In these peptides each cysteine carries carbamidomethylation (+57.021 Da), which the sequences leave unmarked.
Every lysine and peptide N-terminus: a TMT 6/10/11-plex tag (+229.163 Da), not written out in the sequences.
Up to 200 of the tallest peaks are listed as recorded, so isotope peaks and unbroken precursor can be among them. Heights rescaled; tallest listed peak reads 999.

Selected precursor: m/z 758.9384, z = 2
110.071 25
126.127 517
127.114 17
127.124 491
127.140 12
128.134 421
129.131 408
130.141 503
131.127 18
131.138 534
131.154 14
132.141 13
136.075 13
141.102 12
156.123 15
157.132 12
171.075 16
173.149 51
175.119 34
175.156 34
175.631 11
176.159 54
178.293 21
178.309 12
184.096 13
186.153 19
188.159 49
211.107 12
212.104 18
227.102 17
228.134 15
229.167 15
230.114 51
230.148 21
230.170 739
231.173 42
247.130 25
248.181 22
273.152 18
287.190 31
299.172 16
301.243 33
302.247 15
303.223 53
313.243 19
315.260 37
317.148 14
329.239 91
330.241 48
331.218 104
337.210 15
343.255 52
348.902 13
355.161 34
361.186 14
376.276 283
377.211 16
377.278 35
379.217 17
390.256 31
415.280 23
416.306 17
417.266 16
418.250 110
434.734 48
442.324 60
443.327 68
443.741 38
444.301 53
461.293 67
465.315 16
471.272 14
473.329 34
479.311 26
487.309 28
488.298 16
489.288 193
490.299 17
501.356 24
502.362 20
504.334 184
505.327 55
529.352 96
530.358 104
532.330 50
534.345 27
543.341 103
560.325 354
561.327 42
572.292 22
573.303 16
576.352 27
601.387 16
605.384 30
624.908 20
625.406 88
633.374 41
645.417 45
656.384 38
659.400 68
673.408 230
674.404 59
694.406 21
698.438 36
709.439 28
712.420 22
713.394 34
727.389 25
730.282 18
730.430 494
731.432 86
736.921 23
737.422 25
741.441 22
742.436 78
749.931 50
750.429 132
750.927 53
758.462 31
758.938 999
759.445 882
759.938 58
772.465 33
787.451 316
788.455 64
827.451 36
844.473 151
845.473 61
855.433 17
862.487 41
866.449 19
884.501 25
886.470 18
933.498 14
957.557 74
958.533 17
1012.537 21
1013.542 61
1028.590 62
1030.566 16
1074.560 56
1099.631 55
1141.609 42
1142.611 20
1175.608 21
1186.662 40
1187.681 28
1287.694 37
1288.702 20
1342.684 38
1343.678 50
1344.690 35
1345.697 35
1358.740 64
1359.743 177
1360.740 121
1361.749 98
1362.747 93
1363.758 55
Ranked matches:
1) TSAALNPEQK: high
Modified residues: only the fixed ones
Calculated monoisotopic mass: 1515.8663 Da
Precursor error: -2.6 ppm
Share of listed intensity explained: 72%
Bond coverage: 9 of 9
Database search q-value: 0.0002
Source protein: Activating signal cointegrator 1 complex subunit 2 (Ascc2, Q91WR3)
Protein positions: 23-32
Observed mass: 1515.862 Da
Fragment assignments: reporter ion = 126.13, reporter ion = 127.12, reporter ion = 127.14, reporter ion = 128.13, reporter ion = 129.13, reporter ion = 130.14, reporter ion = 131.14, reporter ion+i = 132.14, int(NP) = 212.10, int(PE) = 227.10, int(LN) = 228.13, int(SAA) = 230.11, intact tag = 230.17, intact tag+i = 231.17, int(ALN) = 299.17, a(1) = 303.22, b(1) = 331.22, int(PEQ) = 355.16, y(1) = 376.28, y(1)+i = 377.28, a(2) = 390.26, b(2) = 418.25, a(3) = 461.29, b(3)-H2O = 471.27, y(2)-NH3 = 487.31, b(3) = 489.29, y(2) = 504.33, a(4) = 532.33, b(4) = 560.33, b(4)+i = 561.33, y(3) = 633.37, a(5) = 645.42, b(5) = 673.41, y(4)-H2O = 712.42, y(4) = 730.43, y(4)+i = 731.43, precursor-H2O(2+) = 749.93, precursor-NH3(2+) = 750.43, precursor-NH3(2+)+i = 750.93, precursor(2+) = 758.94, precursor(2+)+i = 759.45, b(6) = 787.45, b(6)+i = 788.46, y(5)-NH3 = 827.45, y(5) = 844.47, y(5)+i = 845.47, b(7) = 884.50, y(6) = 957.56, b(8) = 1013.54, y(7) = 1028.59, y(8) = 1099.63, b(9) = 1141.61, b(9)+i = 1142.61, y(9) = 1186.66

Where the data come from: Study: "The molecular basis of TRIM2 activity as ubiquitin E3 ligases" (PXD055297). Species in the dataset: Homo sapiens and Mus musculus. Recorded for this sample: method: TMT isobaric labelling, high pH reversed-phase fractionation, nanoLC-MS/MS DDA; fraction: fraction 10. The protein sample was treated with trypsin for digestion. The fragmentation method was HCD.